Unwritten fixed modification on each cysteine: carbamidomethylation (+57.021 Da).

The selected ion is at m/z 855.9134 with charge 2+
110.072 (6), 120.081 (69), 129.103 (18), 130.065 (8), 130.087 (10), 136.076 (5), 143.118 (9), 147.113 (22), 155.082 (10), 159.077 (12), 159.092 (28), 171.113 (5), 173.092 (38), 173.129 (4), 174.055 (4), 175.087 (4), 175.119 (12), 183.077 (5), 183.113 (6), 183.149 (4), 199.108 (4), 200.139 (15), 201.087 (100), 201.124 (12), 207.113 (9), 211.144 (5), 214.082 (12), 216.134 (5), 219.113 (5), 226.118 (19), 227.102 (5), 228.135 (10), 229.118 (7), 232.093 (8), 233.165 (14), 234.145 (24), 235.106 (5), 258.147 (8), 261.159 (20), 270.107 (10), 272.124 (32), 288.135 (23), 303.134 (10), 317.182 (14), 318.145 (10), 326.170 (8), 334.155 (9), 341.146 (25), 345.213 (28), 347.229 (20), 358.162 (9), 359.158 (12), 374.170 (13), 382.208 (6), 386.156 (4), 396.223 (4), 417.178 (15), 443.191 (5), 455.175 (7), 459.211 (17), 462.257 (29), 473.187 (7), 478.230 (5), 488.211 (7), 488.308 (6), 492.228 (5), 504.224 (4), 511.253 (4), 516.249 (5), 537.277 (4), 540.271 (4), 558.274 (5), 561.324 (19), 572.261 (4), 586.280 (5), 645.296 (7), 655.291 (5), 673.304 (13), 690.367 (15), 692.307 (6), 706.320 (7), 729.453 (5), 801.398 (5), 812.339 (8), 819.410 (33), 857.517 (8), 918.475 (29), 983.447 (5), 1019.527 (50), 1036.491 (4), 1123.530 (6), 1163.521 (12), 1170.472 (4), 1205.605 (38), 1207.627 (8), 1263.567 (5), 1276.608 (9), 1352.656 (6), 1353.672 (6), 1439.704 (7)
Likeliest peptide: AEASFWTVEEVDLSK
ID confidence: very high, 99%
Next best: none found
Molecular formula: C77H115N17O27 | Theoretical neutral mass: 1709.8148 Da | Mass error: -1.5 ppm | Cleavages seen: 13 of 14 | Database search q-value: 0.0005 | Measured neutral mass: 1709.812 Da | Order not fixed by the main ion series: A1-E2
Ion assignments: 120.081 -> Imm-F, 129.103 -> y1-H2O, 130.087 -> y1-NH3, 147.113 -> y1, 159.077 -> int. AS, 159.092 -> Imm-W, 173.092 -> a2, 173.129 -> int. TV-CO, 183.077 -> b2-H2O, 183.113 -> int. TV-H2O, 201.087 -> b2, 201.124 -> int. TV, 207.113 -> int. SF-CO, 216.134 -> y2-H2O, 229.118 -> int. VE, 234.145 -> y2, 235.106 -> int. SF, 272.124 -> b3, 288.135 -> int. WT, 334.155 -> int. FW, 341.146 -> b4-H2O, 347.229 -> y3, 358.162 -> int. VEE, 359.158 -> b4, 459.211 -> int. TVEE, 462.257 -> y4, 473.187 -> int. EEVD, 488.211 -> b5-H2O, 492.228 -> int. ASFW, 516.249 -> int. WTVE, 561.324 -> y5, 690.367 -> y6, 692.307 -> b6, 801.398 -> y7-H2O, 819.410 -> y7, 918.475 -> y8, 1019.527 -> y9, 1205.605 -> y10, 1439.704 -> y12

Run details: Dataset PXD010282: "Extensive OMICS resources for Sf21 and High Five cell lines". Species listed for the study: Spodoptera frugiperda and Trichoplusia ni. Sample conditions: strain: Sf21; material: cells; extract: tryptic peptides, high pH reversed-phase prefractionated; method: MaxQuant Andromeda peak list, HCD FTMS. Peptides were produced with trypsin as the protease. Multiply charged fragments may be listed at their singly charged m/z, since the data were charge-deconvoluted.